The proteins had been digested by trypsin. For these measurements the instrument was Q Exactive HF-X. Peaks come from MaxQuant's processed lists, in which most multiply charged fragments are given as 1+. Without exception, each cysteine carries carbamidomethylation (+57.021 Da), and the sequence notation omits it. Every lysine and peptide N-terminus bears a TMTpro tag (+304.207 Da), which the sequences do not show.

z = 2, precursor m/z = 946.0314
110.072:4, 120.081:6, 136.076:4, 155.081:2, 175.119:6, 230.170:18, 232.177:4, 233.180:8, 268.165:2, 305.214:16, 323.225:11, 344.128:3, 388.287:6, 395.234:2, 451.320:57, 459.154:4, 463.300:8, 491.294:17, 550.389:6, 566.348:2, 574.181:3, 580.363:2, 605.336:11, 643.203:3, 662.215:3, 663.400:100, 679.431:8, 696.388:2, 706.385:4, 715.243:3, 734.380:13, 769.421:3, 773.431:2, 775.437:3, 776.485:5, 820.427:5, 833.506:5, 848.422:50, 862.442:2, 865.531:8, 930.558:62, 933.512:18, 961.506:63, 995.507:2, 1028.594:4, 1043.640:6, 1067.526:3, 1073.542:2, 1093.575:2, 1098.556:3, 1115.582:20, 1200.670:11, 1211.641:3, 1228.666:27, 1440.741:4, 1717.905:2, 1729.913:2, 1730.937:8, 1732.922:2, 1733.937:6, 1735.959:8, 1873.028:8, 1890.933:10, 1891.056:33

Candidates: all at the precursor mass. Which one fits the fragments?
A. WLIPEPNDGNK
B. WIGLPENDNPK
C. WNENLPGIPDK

Answer: C

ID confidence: high
Explained peaks: 663.400: y3, 961.506: b5, 930.558: y6, 451.320: y1, 848.422: b4, 1891.056: parent, 1228.666: b8, 1115.582: b7, 933.512: a5, 491.294: b1, 305.214: cleaved tag, 734.380: b3, 605.336: b2, 1200.670: a8, 463.300: a1, 1043.640: y7, 820.427: a4, 776.485: y4, 833.506: y5, 706.385: a3, 1440.741: b10, 1211.641: b8-NH3, 1098.556: b7-NH3, 155.081: int PG, 268.165: int LPG, 566.348: y2